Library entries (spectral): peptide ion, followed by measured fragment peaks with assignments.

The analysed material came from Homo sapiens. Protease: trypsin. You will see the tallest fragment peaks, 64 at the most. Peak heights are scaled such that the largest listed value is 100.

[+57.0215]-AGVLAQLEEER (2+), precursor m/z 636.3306
200.156 = 4,
228.131 = 5,
271.129 = 4,
273.172 = 5,
283.152 = 4,
285.157 = 33 [b(3)],
304.162 = 4 [y(2)],
312.190 = 4,
313.188 = 4 [int LAQ],
348.412 = 4,
398.165 = 6,
398.233 = 6,
398.246 = 5,
403.697 = 4,
409.288 = 5,
411.153 = 5,
420.200 = 5,
429.211 = 4,
458.224 = 4,
458.766 = 13,
469.278 = 7 [b(5)],
477.282 = 5,
494.268 = 4,
503.230 = 4,
509.249 = 4,
510.232 = 4,
512.197 = 4,
529.269 = 4,
540.828 = 5,
548.810 = 4,
549.812 = 5,
552.313 = 6,
552.326 = 4,
555.314 = 5,
562.248 = 27 [y(4)],
565.223 = 4,
615.311 = 7,
619.277 = 4,
628.370 = 5,
645.347 = 4,
656.358 = 6,
675.331 = 47 [y(5)],
684.326 = 5,
714.373 = 5,
714.391 = 4,
785.373 = 5 [y(6)-H2O],
786.359 = 4 [y(6)-NH3],
788.443 = 4,
803.388 = 56 [y(6)],
805.388 = 11,
822.445 = 4,
827.471 = 6,
829.417 = 5,
856.432 = 5,
874.427 = 100 [y(7)],
899.975 = 4,
940.551 = 11,
970.485 = 4 [y(8)-NH3],
971.500 = 5,
972.651 = 4,
987.512 = 93 [y(8)],
1086.580 = 12 [y(9)],
1086.626 = 4,
1143.601 = 22 [y(10)]
Probability: 85%

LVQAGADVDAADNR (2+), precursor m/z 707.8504
105.583 = 5,
247.070 = 5,
289.162 = 8 [y(2)],
290.141 = 5,
299.176 = 5,
335.167 = 6,
341.218 = 9 [b(3)],
404.189 = 9 [y(3)],
412.252 = 9 [b(4)],
426.160 = 11,
450.216 = 7,
469.282 = 7 [b(5)],
472.566 = 7,
475.222 = 14 [y(4)],
477.255 = 5,
483.266 = 5,
485.710 = 6,
487.715 = 5,
497.235 = 10,
500.251 = 5,
523.248 = 6,
532.750 = 7,
546.260 = 13 [y(5)],
575.239 = 5,
578.797 = 30,
585.476 = 7,
592.768 = 8 [y(12)-H2O(2+)],
593.268 = 11 [y(12)-NH3(2+)],
601.776 = 9 [y(12)(2+)],
627.576 = 6,
638.306 = 6 [b(7)-NH3],
639.761 = 5,
640.255 = 19,
648.312 = 5,
651.254 = 6,
656.285 = 16,
657.342 = 7,
661.291 = 21 [y(6)],
661.339 = 7,
691.895 = 6,
697.820 = 5,
706.023 = 5,
709.523 = 16,
709.716 = 5,
731.587 = 6,
751.893 = 5,
789.364 = 8,
790.374 = 9,
808.379 = 6,
873.433 = 5,
875.386 = 8 [y(8)],
897.435 = 5,
927.434 = 6,
946.418 = 10 [y(9)],
960.451 = 8,
965.470 = 100,
966.535 = 5,
969.532 = 5,
1003.449 = 22 [y(10)],
1004.440 = 6,
1074.487 = 31 [y(11)],
1075.489 = 32 [y(11)+i],
1187.504 = 6,
1202.542 = 14 [y(12)]
Probability: 99%